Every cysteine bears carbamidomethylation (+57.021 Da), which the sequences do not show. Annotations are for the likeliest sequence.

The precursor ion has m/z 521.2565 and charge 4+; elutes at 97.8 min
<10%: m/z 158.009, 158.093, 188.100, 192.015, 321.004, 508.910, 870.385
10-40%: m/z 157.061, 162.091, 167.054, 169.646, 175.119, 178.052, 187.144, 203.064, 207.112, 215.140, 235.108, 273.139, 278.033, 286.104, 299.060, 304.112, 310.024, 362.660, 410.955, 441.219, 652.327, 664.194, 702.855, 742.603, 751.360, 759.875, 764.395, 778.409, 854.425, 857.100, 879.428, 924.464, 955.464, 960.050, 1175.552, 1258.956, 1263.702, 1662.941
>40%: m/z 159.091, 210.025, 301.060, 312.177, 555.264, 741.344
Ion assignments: [(158.093, "y1-NH3"), (159.091, "imm(W)"), (175.119, "y1"), (187.144, "int. TI-CO"), (203.064, "int. SD"), (207.112, "a2"), (215.140, "int. TI"), (235.108, "b2"), (286.104, "int. SDT-H2O"), (304.112, "int. SDT"), (312.177, "y2"), (362.660, "y5-NH3(2+)"), (441.219, "y3"), (555.264, "y4"), (652.327, "y10(2+)"), (702.855, "y11(2+)"), (741.344, "y5"), (751.360, "y12-NH3(2+)"), (759.875, "y12(2+)"), (854.425, "y6"), (924.464, "y15(2+)"), (955.464, "y7"), (1175.552, "y9")]
Proposed peptide: FSDTINTKGYTLWNEHR
Assignment confidence: almost certain, 99%
Other possibilities: none
Elemental formula: C93H136N26O29; Theoretical neutral mass: 2080.9967 Da; Mass error: +0.1 ppm; Explained intensity: 56%; Bonds covered: 12 of 16; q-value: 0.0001; Observed mass: 2080.997 Da; Order not fixed by the main ion series: F1-S2, D3-I5, G9-Y10

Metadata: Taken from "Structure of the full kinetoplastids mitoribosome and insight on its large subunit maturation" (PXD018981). The study's record names Leishmania tarentolae and Trypanosoma cruzi cruzi. The proteins underwent trypsin digestion. Acquired on Q Exactive.